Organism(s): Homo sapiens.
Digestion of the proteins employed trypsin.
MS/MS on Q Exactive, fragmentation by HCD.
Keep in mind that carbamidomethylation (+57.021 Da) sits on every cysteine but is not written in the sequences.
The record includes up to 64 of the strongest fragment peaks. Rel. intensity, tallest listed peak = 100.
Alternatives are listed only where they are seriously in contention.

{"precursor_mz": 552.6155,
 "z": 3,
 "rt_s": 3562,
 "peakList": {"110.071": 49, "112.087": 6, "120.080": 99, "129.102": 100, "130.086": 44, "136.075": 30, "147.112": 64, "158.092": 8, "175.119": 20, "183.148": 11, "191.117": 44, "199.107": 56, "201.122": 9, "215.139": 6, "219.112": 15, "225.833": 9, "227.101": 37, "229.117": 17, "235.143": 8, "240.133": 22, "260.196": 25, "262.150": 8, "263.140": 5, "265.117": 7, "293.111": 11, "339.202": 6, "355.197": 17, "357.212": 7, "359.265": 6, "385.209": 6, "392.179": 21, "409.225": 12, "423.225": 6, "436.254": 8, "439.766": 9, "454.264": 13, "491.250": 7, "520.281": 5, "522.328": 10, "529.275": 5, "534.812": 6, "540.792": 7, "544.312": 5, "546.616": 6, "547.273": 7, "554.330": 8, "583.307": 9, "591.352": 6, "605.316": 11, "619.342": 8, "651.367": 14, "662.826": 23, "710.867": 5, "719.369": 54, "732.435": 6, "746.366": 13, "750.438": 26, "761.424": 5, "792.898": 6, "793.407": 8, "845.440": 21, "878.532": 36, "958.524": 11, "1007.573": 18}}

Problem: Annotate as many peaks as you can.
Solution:
175.119	y1 +R
262.150	y2 +S
540.792	y8(2+)
605.316	y9(2+) +E
662.826	y10(2+) +D
719.369	y11(2+) +L
792.898	y12(2+) +F
219.112	b2 +AF
423.225	b7(2+)
158.092	y1-NH3
191.117	a2
546.616	parent-H2O(3+)
110.071	imm. H
112.087	imm. R-NH3
120.080	imm. F
793.407	y12(2+) 13C

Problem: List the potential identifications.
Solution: AFLDELRQFHHSR 0.99

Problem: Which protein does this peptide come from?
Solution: AT-rich interactive domain-containing protein 2 (ARID2, Q68CP9), residues 18 to 30.